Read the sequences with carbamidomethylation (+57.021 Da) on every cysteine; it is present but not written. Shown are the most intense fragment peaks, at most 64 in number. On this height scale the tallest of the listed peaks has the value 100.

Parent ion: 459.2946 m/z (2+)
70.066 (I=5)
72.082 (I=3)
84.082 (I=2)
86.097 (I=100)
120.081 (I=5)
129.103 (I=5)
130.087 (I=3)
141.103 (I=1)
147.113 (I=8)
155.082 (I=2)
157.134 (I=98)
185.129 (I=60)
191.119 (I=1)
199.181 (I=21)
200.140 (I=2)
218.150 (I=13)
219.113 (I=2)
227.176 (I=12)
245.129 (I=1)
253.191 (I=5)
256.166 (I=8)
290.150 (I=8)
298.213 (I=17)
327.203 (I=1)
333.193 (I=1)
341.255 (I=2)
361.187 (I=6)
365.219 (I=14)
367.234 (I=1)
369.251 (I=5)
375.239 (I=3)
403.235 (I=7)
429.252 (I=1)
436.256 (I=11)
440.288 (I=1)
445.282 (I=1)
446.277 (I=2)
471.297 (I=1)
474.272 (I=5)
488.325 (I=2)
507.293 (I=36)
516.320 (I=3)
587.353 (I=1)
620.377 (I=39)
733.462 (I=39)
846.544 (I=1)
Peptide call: ALLLAAFAK
Probability: 0.99
Also possible: -
Chemical formula: C45H76N10O10 | Theoretical neutral mass: 916.5746 Da | Precursor error: +0.1 ppm | Matched intensity: 93% | Bonds covered: 8 of 8 | Observed mass: 916.575 Da | Stretches of unproven order: none
Interpreted peaks:
84.08: immonium K-NH3
86.10: immonium L/I
120.08: immonium F
129.10: y1-H2O
130.09: y1-NH3
147.11: y1
157.13: a2
185.13: b2
191.12: AF-CO internal
199.18: LL-CO internal
200.14: y2-H2O
218.15: y2
219.11: AF internal
227.18: LL internal
256.17: LAA internal
290.15: AAF internal
298.21: b3
361.19: AAFA internal
365.22: y3
367.23: y7++
369.25: LLAA internal
403.24: LAAF internal
436.26: y4
507.29: y5
620.38: y6
733.46: y7
846.54: y8

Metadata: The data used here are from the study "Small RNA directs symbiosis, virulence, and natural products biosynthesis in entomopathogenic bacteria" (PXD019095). Origin (species): Photorhabdus laumondii. Cell pellets lysed in deoxycholate buffer, reduced with TCEP, alkylated with chloroacetamide, trypsin digested, desalted on C18 spin columns; nanoLC C18 30 min gradient on Q Exactive Plus, label-free quantification. Digestion was done with trypsin.